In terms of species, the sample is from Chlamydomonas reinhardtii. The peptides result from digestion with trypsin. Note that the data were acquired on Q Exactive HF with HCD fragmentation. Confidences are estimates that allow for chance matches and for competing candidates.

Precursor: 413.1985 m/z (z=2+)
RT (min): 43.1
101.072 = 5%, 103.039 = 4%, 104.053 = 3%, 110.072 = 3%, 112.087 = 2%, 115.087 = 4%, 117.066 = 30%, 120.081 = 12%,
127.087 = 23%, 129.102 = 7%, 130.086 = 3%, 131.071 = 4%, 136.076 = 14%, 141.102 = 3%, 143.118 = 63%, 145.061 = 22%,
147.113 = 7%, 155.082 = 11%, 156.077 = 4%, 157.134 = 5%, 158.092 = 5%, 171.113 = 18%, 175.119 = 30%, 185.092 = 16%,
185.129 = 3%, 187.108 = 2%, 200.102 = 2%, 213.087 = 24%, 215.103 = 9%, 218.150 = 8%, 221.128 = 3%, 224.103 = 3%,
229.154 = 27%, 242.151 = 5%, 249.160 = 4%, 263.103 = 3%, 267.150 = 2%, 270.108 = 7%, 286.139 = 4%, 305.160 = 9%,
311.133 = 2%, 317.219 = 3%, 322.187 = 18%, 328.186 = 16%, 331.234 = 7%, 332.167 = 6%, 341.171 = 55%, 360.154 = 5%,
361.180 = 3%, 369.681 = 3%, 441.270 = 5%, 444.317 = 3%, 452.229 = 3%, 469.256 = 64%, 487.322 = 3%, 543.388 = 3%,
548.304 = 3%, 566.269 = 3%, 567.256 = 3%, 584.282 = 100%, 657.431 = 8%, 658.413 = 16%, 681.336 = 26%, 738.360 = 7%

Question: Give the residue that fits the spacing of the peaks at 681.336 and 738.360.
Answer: The separation is 57.024, consistent with glycine (G) at residue mass 57.021.

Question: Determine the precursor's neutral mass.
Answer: 824.382 Da, found by subtracting 1.00728 from the m/z and multiplying the difference by 2.

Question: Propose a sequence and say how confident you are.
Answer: SGPDFFR
Estimated probability: 99%

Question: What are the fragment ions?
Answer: R-NH3 immonium at 112.09, a2 at 117.07, F immonium at 120.08, int. GP-CO at 127.09, b2 at 145.06, int. GP at 155.08, y1-NH3 at 158.09, y1 at 175.12, int. PD-CO at 185.09, int. PD at 213.09, b3-H2O at 224.10, int. DF at 263.10, int. GPD at 270.11, y2-NH3 at 305.16, y2 at 322.19, y5-H2O++ at 332.17, y5++ at 341.17, int. PDF at 360.15, y6++ at 369.68, y3-NH3 at 452.23, y3 at 469.26, y4-H2O at 566.27, y4-NH3 at 567.26, y4 at 584.28, y5 at 681.34, y6 at 738.36

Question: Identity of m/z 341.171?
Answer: For m/z 341.171, the assignment is y5++: the last 5 residues (PDFFR), charge 2+.

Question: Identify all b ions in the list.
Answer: b2.

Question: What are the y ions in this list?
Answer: y1, y2, y3, y4, y5 and y6.

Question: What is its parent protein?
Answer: TmcB/TmcC TPR repeats domain-containing protein (CHLRE_01g003950v5, A0A2K3E4X2), residues 1879 to 1885.